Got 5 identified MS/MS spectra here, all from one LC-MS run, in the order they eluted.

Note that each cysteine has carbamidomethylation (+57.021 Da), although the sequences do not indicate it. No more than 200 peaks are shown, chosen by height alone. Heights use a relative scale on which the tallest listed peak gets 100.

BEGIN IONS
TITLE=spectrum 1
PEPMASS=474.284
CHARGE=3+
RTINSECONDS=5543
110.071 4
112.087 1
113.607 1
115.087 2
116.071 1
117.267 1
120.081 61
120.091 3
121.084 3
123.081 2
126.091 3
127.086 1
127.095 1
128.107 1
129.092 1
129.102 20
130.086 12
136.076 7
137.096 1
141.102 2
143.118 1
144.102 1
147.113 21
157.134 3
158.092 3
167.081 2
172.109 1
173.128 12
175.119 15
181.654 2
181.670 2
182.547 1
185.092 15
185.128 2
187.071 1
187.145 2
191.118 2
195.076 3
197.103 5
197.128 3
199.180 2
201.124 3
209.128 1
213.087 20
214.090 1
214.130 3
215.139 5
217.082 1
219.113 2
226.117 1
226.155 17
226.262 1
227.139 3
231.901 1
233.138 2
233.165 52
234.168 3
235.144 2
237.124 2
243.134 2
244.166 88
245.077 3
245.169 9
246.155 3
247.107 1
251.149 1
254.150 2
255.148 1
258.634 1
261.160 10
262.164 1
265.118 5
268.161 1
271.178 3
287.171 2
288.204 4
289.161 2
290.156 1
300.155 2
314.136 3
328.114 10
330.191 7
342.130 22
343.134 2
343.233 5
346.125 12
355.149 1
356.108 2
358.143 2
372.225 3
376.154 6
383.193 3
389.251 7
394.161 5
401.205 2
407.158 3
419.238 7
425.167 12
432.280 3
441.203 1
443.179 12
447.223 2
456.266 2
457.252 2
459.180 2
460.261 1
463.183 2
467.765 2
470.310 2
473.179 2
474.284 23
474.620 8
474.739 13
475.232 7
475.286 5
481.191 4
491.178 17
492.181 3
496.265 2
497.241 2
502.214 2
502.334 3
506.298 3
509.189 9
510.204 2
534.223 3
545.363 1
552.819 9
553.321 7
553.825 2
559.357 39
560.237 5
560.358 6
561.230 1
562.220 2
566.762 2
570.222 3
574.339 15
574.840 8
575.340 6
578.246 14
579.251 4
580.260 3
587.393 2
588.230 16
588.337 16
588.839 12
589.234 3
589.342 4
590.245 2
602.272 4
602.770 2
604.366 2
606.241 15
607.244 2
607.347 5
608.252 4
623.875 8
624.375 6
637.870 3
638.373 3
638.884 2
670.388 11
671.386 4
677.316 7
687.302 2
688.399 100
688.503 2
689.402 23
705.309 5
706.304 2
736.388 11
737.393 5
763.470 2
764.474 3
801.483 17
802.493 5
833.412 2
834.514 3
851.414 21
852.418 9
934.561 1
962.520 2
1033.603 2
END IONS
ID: GRPADRPALLGAVK
Assignment confidence: probable
Modified residues: none; Backbone bonds with an ion: 5 of 13
Fragment ions: 112.087 -> R-NH3 immonium; 129.102 -> y1-H2O; 130.086 -> y1-NH3; 147.113 -> y1; 197.103 -> b2-NH3; 214.130 -> b2; 244.166 -> y5++; 467.765 -> b9++; 474.284 -> p+++; 474.620 -> p+++ 13C; 552.819 -> b11++; 553.321 -> b11++ 13C; 553.825 -> b11++ 13C2; 588.337 -> b12++; 588.839 -> b12++ 13C; 589.342 -> b12++ 13C2; 604.366 -> y12++; 637.870 -> b13++; 638.373 -> b13++ 13C

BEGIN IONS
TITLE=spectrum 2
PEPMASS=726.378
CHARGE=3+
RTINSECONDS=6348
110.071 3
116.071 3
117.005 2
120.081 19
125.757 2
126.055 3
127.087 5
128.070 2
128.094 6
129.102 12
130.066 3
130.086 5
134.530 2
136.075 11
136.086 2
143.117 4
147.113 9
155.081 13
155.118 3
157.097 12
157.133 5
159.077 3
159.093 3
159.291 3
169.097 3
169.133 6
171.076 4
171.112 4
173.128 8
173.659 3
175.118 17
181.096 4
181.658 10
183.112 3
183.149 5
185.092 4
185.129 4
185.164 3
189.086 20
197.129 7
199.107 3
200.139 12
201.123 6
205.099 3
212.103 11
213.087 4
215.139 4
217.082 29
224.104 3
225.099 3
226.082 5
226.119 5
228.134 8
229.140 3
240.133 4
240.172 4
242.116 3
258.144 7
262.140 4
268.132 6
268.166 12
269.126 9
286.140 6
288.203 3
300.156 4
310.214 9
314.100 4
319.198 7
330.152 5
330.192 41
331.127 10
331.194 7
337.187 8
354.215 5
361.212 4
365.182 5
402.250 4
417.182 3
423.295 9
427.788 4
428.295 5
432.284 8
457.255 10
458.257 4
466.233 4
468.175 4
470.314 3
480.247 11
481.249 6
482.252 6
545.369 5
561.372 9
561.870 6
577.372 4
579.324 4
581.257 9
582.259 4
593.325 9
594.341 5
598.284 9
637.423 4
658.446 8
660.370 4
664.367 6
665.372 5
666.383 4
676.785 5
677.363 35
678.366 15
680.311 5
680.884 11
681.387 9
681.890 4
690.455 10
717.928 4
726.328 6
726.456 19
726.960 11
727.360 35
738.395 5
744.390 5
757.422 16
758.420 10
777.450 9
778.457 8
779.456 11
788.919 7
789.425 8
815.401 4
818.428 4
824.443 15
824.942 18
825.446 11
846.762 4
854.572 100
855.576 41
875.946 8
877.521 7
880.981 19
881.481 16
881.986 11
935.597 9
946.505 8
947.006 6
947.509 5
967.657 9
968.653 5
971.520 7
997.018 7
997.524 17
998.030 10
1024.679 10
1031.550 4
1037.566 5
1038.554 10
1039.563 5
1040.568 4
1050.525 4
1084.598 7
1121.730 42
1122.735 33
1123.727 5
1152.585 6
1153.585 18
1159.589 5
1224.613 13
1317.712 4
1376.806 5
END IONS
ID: SPTMLATDLSLRVDPIYER
Assignment confidence: confident
Modified residues: none; Backbone bonds with an ion: 9 of 18
Fragment ions: 136.075 -> Y immonium; 157.097 -> a2; 175.118 -> y1; 185.092 -> b2; 258.144 -> a3; 268.132 -> b3-H2O; 286.140 -> b3; 417.182 -> b4; 677.363 -> y5; 678.366 -> y5 13C; 680.884 -> y11++; 681.387 -> y11++ 13C; 681.890 -> y11++ 13C2; 738.395 -> y12++; 788.919 -> y13++; 789.425 -> y13++ 13C; 824.443 -> y14++; 824.942 -> y14++ 13C; 825.446 -> y14++ 13C2; 880.981 -> y15++; 881.481 -> y15++ 13C; 881.986 -> y15++ 13C2; 946.505 -> y16++; 947.006 -> y16++ 13C; 947.509 -> y16++ 13C2; 997.018 -> y17++; 997.524 -> y17++ 13C; 998.030 -> y17++ 13C2

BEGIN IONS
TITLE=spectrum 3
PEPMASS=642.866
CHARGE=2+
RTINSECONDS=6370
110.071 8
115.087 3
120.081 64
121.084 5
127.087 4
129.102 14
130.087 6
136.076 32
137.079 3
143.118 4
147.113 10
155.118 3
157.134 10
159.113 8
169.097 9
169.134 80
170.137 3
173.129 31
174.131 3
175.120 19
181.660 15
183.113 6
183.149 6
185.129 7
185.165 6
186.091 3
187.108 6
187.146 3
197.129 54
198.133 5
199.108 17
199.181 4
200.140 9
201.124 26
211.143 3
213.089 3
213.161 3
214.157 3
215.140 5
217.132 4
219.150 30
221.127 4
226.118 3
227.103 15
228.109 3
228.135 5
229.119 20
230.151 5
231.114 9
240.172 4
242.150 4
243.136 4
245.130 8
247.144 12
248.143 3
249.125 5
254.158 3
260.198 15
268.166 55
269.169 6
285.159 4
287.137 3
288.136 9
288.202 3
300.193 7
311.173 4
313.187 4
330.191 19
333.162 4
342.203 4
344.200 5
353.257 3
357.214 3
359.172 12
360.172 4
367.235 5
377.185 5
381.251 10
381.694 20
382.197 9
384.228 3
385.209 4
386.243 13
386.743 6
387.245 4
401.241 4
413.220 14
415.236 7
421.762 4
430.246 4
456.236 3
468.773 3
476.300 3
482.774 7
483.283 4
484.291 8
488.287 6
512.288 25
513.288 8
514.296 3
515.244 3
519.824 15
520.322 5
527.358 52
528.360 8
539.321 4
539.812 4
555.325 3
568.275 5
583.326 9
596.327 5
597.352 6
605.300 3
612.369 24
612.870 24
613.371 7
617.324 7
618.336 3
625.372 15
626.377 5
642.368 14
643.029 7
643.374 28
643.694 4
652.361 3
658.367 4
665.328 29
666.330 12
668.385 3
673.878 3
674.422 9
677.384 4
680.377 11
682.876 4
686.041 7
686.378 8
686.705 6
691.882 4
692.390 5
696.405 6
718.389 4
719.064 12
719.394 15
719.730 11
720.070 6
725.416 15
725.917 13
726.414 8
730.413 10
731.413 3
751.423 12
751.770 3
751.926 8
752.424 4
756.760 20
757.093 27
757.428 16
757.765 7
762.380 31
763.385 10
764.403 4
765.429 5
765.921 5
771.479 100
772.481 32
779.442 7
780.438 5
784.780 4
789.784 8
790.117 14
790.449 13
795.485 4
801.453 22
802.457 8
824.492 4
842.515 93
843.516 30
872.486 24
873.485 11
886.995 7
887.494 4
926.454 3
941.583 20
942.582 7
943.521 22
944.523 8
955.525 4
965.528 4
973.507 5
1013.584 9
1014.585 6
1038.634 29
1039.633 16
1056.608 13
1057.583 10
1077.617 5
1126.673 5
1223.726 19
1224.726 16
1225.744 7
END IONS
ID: VELAAALEALER
Assignment confidence: probable
Modified residues: none; Backbone bonds with an ion: 8 of 11
Fragment ions: 175.120 -> y1; 201.124 -> a2; 229.119 -> b2; 287.137 -> y2-NH3; 342.203 -> b3; 488.287 -> y4; 617.324 -> y5; 730.413 -> y6; 731.413 -> y6 13C; 779.442 -> b8-H2O; 780.438 -> b8-H2O 13C; 801.453 -> y7; 802.457 -> y7 13C; 872.486 -> y8; 873.485 -> y8 13C; 943.521 -> y9; 944.523 -> y9 13C; 1056.608 -> y10
Likely co-fragmented peptide: VFPVAPFPAVIK [z=2] - 147.113 -> y1; 247.144 -> b2; 260.198 -> y2; 344.200 -> b3; 527.358 -> y5; 674.422 -> y6; 771.479 -> y7; 842.515 -> y8; 941.583 -> y9; 1038.634 -> y10

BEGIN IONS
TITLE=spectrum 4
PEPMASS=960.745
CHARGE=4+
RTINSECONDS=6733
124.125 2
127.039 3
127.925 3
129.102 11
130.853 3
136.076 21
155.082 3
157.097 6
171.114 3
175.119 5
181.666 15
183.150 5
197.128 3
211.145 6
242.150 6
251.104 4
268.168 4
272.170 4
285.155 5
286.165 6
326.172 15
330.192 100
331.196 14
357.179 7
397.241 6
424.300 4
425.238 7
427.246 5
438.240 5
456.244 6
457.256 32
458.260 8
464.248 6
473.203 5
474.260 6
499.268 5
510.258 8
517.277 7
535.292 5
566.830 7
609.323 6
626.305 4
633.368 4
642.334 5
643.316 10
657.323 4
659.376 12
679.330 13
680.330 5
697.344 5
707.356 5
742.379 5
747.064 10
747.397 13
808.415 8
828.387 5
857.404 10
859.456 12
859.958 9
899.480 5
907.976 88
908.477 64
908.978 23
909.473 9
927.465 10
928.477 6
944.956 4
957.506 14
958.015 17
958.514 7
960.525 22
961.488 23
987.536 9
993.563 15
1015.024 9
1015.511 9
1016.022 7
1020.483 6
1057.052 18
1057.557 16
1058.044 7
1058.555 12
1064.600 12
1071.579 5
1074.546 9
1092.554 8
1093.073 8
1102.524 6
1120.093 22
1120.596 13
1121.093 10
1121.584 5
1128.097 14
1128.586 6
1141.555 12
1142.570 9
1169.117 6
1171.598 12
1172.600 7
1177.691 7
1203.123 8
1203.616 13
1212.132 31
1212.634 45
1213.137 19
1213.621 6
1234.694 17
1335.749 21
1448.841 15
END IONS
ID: GVQPM[+15.9949]LDAVVDYLPSPLDVPPAIGHAPAKEDEEVVR
Assignment confidence: probable
Modified residues: oxidation on M5; Backbone bonds with an ion: 17 of 35
Fragment ions: 129.102 -> a2; 136.076 -> Y immonium; 157.097 -> b2; 175.119 -> y1; 242.150 -> int AIG; 285.155 -> b3; 326.172 -> int PLD; 425.238 -> int PLDV; 510.258 -> int PSPLD; 517.277 -> y14+++; 609.323 -> int PSPLDV; 642.334 -> b6; 643.316 -> int PM[+15.9949]LDAV; 747.064 -> y21+++; 747.397 -> y21+++ 13C; 808.415 -> y23+++; 828.387 -> b8; 857.404 -> y7-H2O; 859.456 -> y16++; 859.958 -> y16++ 13C; 899.480 -> y17-NH3++; 907.976 -> y17++; 908.477 -> y17++ 13C; 908.978 -> y17++ 13C2; 909.473 -> y17++ 13C3; 927.465 -> b9; 928.477 -> b9 13C; 957.506 -> y18++; 958.015 -> y18++ 13C; 958.514 -> y18++ 13C2; 1015.024 -> y19++; 1071.579 -> y20++; 1074.546 -> y9; 1120.093 -> y21++; 1120.596 -> y21++ 13C; 1121.093 -> y21++ 13C2; 1141.555 -> b11; 1171.598 -> y10; 1172.600 -> y10 13C; 1203.123 -> y23-H2O++; 1203.616 -> y23-H2O++ 13C; 1212.132 -> y23++; 1212.634 -> y23++ 13C; 1213.137 -> y23++ 13C2
Likely co-fragmented peptide: ATTTVITGLAGVTAYEILK [z=2] - 474.260 -> b5; 993.563 -> y9; 1064.600 -> y10; 1177.691 -> y11; 1335.749 -> y13; 1448.841 -> y14

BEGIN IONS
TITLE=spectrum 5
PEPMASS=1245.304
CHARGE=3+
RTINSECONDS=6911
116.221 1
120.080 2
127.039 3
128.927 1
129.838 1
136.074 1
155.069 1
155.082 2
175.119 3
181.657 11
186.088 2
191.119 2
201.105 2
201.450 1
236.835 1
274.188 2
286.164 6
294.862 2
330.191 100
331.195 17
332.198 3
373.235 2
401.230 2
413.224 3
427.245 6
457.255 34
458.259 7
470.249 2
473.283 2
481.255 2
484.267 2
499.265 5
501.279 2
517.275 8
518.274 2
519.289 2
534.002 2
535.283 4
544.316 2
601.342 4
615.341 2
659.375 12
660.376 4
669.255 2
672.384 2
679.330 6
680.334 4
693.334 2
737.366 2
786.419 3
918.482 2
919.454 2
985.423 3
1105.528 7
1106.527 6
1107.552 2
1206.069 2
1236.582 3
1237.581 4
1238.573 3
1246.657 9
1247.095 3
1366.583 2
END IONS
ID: GQQVGLVDVHPVGAVTVGLAGAELTEMGMMNAGAAQVR
Assignment confidence: probable
Modified residues: none; Backbone bonds with an ion: 12 of 37
Fragment ions: 175.119 -> y1; 186.088 -> b2; 274.188 -> y2; 473.283 -> y4; 517.275 -> b10++; 544.316 -> y5; 601.342 -> y6; 615.341 -> b12++; 672.384 -> y7; 786.419 -> y8; 1105.528 -> y11; 1106.527 -> y11 13C; 1236.582 -> y12; 1237.581 -> y12 13C; 1238.573 -> y12 13C2

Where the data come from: Taxonomy: Mycobacterium tuberculosis H37Rv. The enzyme used for digestion was trypsin. Recorded on Orbitrap Eclipse.